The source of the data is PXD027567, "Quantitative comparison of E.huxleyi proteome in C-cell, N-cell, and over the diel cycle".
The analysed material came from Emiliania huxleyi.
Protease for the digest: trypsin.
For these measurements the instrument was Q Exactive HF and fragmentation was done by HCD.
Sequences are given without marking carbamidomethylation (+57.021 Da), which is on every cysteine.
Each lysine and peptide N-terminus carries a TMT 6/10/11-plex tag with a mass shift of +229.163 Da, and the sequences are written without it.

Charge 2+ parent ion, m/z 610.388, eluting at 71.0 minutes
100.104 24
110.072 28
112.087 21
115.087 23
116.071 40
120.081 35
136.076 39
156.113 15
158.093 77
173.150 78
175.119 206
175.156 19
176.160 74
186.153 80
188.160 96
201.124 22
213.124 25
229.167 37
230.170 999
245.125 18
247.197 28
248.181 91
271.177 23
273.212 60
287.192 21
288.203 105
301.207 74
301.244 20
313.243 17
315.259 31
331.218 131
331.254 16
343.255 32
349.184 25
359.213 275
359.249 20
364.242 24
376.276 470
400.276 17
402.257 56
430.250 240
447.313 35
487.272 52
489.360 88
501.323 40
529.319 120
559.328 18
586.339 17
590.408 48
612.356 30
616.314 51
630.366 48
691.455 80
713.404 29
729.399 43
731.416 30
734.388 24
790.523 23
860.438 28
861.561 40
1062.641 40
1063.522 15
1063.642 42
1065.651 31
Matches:
#1 EAVTTLK (prob. 0.99)
Modifications: only the fixed ones
Calculated monoisotopic mass: 1218.7589 Da
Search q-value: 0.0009
Protein match: dihydrolipoyllysine-residue succinyltransferase (EHUX00137_LOCUS44717, A0A6S9THC2)
Residues: 237-243
Residues whose order the peaks leave open: none
Fragment matches:
100.104 24 ?
110.072 28 ?
112.087 21 ?
115.087 23 ?
116.071 40 ?
120.081 35 ?
136.076 39 ?
156.113 15 ?
158.093 77 ?
173.150 78 ?
175.119 206 ?
175.156 19 ?
176.160 74 ?
186.153 80 ?
188.160 96 ?
201.124 22 ?
213.124 25 ?
229.167 37 ?
230.170 999 cleaved tag
245.125 18 ?
247.197 28 ?
248.181 91 ?
271.177 23 ?
273.212 60 ?
287.192 21 ?
288.203 105 ?
301.207 74 ?
301.244 20 ?
313.243 17 ?
315.259 31 ?
331.218 131 a1
331.254 16 ?
343.255 32 ?
349.184 25 ?
359.213 275 b1
359.249 20 y1-NH3
364.242 24 ?
376.276 470 y1
400.276 17 ?
402.257 56 a2
430.250 240 b2
447.313 35 ?
487.272 52 ?
489.360 88 y2
501.323 40 a3
529.319 120 b3
559.328 18 ?
586.339 17 ?
590.408 48 y3
612.356 30 b4-H2O
616.314 51 ?
630.366 48 b4
691.455 80 y4
713.404 29 b5-H2O
729.399 43 ?
731.416 30 b5
734.388 24 ?
790.523 23 y5
860.438 28 ?
861.561 40 y6
1062.641 40 ?
1063.522 15 ?
1063.642 42 ?
1065.651 31 ?